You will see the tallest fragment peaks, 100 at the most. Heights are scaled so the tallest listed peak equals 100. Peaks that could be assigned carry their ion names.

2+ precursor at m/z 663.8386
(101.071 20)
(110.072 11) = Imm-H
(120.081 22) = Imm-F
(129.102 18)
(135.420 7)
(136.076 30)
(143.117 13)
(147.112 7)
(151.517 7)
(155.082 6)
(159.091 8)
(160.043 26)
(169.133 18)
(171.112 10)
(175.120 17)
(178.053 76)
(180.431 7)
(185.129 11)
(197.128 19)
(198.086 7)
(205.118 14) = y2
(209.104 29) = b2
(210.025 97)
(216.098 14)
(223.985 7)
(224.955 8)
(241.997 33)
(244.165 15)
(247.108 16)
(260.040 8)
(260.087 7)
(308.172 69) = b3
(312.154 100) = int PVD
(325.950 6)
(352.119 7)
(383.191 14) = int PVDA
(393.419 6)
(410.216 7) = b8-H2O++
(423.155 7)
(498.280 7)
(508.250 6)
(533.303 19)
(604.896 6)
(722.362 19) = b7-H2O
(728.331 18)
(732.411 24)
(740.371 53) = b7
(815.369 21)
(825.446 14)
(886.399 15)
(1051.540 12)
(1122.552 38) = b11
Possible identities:
- AHVPSFTPVDAVS | 90%
Chemical formula: C60H91N15O19; Calculated monoisotopic mass: 1325.6616 Da; Precursor error: +0.8 ppm; Residues whose order the peaks leave open: A1-H2, P4-T7, P8-A11, V12-S13

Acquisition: The protease used was trypsin. These spectra were measured on Orbitrap Fusion. Processing: isotope clusters collapsed and converted to charge 1; other peaks left as measured.